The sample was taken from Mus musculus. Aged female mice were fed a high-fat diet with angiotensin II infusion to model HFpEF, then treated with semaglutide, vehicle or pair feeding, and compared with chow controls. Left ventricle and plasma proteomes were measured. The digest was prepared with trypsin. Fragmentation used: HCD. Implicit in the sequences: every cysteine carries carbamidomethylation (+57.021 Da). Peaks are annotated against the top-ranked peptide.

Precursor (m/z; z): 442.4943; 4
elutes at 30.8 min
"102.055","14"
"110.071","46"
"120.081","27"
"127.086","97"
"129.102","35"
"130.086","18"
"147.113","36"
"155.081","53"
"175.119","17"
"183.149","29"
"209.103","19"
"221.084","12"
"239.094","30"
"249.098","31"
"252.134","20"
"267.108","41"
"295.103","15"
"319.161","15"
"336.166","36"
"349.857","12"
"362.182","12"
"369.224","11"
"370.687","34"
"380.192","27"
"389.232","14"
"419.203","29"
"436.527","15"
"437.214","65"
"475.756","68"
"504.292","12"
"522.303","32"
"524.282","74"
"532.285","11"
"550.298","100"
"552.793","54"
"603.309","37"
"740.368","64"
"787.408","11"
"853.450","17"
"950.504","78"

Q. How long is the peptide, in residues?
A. The peptide is 17 residues long.

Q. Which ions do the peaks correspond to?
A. 147.113 [y1 +K]; 319.161 [y3 +GD]; 603.309 [y6 +ANV]; 740.368 [y7 +H]; 370.687 [y7^2+]; 853.450 [y8 +I]; 950.504 [y9 +P]; 475.756 [y9^2+]; 524.282 [y10^2+ +P]; 349.857 [y10^3+]; 552.793 [y11^2+ +G]; 267.108 [b2 +EH]; 380.192 [b3 +L]; 437.214 [b4 +G]; 550.298 [b5 +I]; 129.102 [y1-H2O]; 130.086 [y1-NH3]; 249.098 [b2-H2O]; 362.182 [b3-H2O]; 419.203 [b4-H2O]; 532.285 [b5-H2O]; 102.055 [a1]; 522.303 [a5]; 127.086 [int GP-CO]; 155.081 [int GP]; 209.103 [int HA]; 252.134 [int GPP]; 110.071 [imm(H)]

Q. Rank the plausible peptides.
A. EHLGILGPPIHANVGDK
Match confidence: almost certain, 99%